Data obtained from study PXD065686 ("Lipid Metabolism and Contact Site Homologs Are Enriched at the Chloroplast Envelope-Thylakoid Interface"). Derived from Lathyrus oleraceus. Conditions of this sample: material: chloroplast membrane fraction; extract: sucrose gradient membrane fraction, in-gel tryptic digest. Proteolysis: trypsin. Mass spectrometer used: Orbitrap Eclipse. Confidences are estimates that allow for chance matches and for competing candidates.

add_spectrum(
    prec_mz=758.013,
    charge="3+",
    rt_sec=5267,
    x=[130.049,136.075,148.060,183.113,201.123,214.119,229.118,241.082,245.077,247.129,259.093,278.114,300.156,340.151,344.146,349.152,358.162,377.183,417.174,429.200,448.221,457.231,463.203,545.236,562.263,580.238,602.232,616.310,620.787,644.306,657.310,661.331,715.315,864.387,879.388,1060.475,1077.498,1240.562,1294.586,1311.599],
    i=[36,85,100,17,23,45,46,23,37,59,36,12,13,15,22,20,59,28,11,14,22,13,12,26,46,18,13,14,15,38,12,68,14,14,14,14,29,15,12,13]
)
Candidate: VNYANVSTNNYALDEVEEVE
Confidence: 0.99
Mods: none | Elemental formula: C97H146N24O39 | Theoretical neutral mass: 2271.0179 Da | Matched intensity: 84% | Cleavages seen: 10 of 19 | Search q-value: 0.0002 | From protein: Uncharacterized protein (KIW84_061780, A0A9D4W584) | Location: 125-144 | Measured neutral mass: 2271.017 Da
Annotated peaks:
m/z 130.049: y1-H2O
m/z 136.075: imm Y
m/z 148.060: y1
m/z 214.119: b2
m/z 229.118: y2-H2O
m/z 241.082: int(EE-H2O)
m/z 245.077: int(DE)
m/z 247.129: y2
m/z 259.093: int(EE)
m/z 278.114: int(NY)
m/z 300.156: int(ALD)
m/z 344.146: int(DEV)
m/z 349.152: int(NYA)
m/z 358.162: y3-H2O
m/z 377.183: b3
m/z 417.174: int(STNN)
m/z 429.200: int(ALDE)
m/z 448.221: b4
m/z 457.231: int(LDEV)
m/z 545.236: b5-NH3
m/z 562.263: b5
m/z 644.306: b6-NH3
m/z 661.331: b6
m/z 715.315: y6-H2O
m/z 1060.475: b10-NH3
m/z 1077.498: b10
m/z 1240.562: b11
m/z 1311.599: b12